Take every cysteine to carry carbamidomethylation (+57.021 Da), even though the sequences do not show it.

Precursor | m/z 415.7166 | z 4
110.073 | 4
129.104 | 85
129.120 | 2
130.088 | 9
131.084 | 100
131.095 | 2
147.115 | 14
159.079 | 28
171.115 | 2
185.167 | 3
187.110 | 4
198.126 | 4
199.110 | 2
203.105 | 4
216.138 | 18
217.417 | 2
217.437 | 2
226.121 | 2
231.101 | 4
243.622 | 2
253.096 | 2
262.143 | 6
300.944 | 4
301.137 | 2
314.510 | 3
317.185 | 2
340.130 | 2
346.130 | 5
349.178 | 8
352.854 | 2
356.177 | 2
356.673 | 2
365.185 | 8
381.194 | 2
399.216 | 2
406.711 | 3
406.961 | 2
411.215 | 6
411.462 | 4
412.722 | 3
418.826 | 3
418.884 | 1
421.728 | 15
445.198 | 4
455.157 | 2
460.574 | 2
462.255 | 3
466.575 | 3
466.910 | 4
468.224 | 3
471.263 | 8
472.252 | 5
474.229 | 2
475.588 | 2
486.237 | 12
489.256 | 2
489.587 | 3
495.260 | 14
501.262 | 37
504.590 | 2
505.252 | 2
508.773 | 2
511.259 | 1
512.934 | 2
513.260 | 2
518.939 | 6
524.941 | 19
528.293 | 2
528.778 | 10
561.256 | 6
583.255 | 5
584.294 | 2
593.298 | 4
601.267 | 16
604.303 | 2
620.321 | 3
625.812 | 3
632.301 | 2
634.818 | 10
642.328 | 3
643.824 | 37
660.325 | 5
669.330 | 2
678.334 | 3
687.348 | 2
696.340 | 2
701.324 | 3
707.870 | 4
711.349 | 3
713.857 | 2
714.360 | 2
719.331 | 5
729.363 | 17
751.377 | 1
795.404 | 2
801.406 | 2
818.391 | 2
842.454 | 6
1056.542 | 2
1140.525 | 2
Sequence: SASKTEDVIKDHSDK, probability 0.99
Share of listed intensity explained: 83%; Backbone bonds with an ion: 14 of 14; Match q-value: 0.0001; Protein match: 6-phosphogluconate dehydrogenase, decarboxylating (gndA, A0A1D2LDY5); Position in protein: 35-49; Species: Brochothrix thermosphacta; Measured neutral mass: 1658.837 Da; Order not fixed by the main ion series: none
Annotation: 147.115 -> y1 | 262.143 -> y2 | 349.178 -> y3 | 486.237 -> y4 | 243.622 -> y4++ | 601.267 -> y5 | 301.137 -> y5++ | 729.363 -> y6 | 365.185 -> y6++ | 842.454 -> y7 | 421.728 -> y7++ | 471.263 -> y8++ | 314.510 -> y8+++ | 1056.542 -> y9 | 528.778 -> y9++ | 352.854 -> y9+++ | 593.298 -> y10++ | 643.824 -> y11++ | 707.870 -> y12++ | 472.252 -> y12+++ | 501.262 -> y13+++ | 524.941 -> y14+++ | 159.079 -> b2 | 604.303 -> b6 | 719.331 -> b7 | 466.910 -> b13+++ | 505.252 -> b14+++ | 129.104 -> y1-H2O | 130.088 -> y1-NH3 | 468.224 -> y4-H2O | 583.255 -> y5-H2O | 711.349 -> y6-H2O | 356.177 -> y6-H2O++ | 356.673 -> y6-NH3++ | 412.722 -> y7-H2O++ | 462.255 -> y8-H2O++ | 584.294 -> y10-H2O++ | 634.818 -> y11-H2O++ | 701.324 -> b7-H2O | 131.084 -> a2 | 411.215 -> precursor-H2O++++ | 411.462 -> precursor-NH3++++ | 198.126 -> internal-SK-H2O | 203.105 -> internal-TE-CO | 216.138 -> internal-SK | 231.101 -> internal-TE | 253.096 -> internal-DH | 317.185 -> internal-SKT | 340.130 -> internal-DHS | 346.130 -> internal-TED | 381.194 -> internal-KDH | 445.198 -> internal-TEDV | 455.157 -> internal-DHSD | 474.229 -> internal-KTED | 110.073 -> Imm-H

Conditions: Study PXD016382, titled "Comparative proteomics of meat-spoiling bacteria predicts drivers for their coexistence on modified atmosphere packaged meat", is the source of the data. Conditions of this sample: material: bacterial cells; medium: meat simulation medium; time: exponential growth phase. The protease here was trypsin. The mass spectrometer used was Q Exactive HF-X, with HCD as the fragmentation method.